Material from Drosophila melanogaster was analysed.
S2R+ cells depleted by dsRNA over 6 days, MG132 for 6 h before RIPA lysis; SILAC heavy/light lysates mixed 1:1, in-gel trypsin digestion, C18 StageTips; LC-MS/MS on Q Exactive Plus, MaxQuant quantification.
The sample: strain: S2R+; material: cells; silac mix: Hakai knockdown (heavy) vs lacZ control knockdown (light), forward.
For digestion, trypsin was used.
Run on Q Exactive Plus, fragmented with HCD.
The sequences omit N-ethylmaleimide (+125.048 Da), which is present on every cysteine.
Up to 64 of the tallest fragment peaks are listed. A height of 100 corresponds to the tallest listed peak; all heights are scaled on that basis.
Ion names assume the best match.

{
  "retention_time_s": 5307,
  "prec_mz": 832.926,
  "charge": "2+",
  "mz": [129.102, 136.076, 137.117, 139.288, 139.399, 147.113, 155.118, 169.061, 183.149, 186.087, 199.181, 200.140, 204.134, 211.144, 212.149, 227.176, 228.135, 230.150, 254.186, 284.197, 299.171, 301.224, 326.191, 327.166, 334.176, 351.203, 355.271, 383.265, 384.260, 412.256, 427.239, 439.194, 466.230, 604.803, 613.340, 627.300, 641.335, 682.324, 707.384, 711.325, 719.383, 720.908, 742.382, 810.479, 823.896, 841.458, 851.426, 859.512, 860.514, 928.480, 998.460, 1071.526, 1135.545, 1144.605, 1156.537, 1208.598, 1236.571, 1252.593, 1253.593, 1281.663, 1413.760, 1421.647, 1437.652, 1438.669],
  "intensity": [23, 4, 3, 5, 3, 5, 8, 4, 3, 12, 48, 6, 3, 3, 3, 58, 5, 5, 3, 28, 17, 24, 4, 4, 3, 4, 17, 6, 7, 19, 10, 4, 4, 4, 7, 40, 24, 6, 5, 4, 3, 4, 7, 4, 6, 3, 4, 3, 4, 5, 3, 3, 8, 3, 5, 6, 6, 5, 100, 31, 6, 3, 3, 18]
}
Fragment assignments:
137.117,y1-H2O
186.087,int. GQ
199.181,a2
212.149,y2
227.176,b2
284.197,b3
299.171,int. LGQ
326.191,y3
384.260,a4
412.256,b4
427.239,y4
613.340,y6
627.300,y11++
682.324,y12-H2O++
711.325,y13-NH3++
742.382,y7
841.458,y8
928.480,y9
1156.537,y10
1236.571,y11-NH3
1253.593,y11
1421.647,y13-NH3
1438.669,y13
Putative peptide: ILGQPCSVESVTNGK[+8.0142] (very strong)
Modifications: a heavy SILAC label on K15 | Chemical formula: C64[13C]6H117N17[15N]2O25S | Backbone bonds with an ion: 11 of 14 | Taxon: Drosophila melanogaster | Measured neutral mass: 1663.837 Da | Residues the ladder does not order: S10-V11, G14-K15